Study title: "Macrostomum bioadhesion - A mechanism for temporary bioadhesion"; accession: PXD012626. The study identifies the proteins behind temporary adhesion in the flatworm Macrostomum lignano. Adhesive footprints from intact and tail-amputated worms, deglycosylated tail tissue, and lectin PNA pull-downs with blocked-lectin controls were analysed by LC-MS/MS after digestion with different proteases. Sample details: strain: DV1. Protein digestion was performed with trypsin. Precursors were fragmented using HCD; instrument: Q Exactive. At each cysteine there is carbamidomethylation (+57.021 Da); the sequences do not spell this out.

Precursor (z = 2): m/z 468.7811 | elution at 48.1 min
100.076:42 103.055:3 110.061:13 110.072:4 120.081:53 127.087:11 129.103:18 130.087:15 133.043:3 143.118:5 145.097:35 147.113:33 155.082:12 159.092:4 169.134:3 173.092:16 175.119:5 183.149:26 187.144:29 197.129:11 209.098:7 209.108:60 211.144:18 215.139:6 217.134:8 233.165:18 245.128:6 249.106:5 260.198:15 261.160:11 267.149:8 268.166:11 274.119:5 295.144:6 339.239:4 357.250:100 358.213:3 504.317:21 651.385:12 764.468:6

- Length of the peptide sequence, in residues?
  The peptide is 8 residues long.

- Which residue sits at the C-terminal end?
  Lysine, i.e. K.

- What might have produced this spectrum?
  ATLFFPLK (prob. 99%)

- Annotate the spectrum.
    357.250 y3
  120.081 immonium F
  145.097 a2
  147.113 y1
  187.144 internal TL-CO
  183.149 internal PL-CO
  504.317 y4
  129.103 y1-H2O
  233.165 internal LF-CO
  211.144 internal PL
  173.092 b2
  130.087 y1-NH3
  260.198 y2
  155.082 b2-H2O
  651.385 y5
  261.160 internal LF
  197.129 internal TL-H2O
  268.166 b3-H2O
  217.134 internal FP-CO
  267.149 internal FF-CO
  245.128 internal FP
  764.468 y6
  215.139 internal TL
  295.144 internal FF
  339.239 y3-H2O
  358.213 internal FPL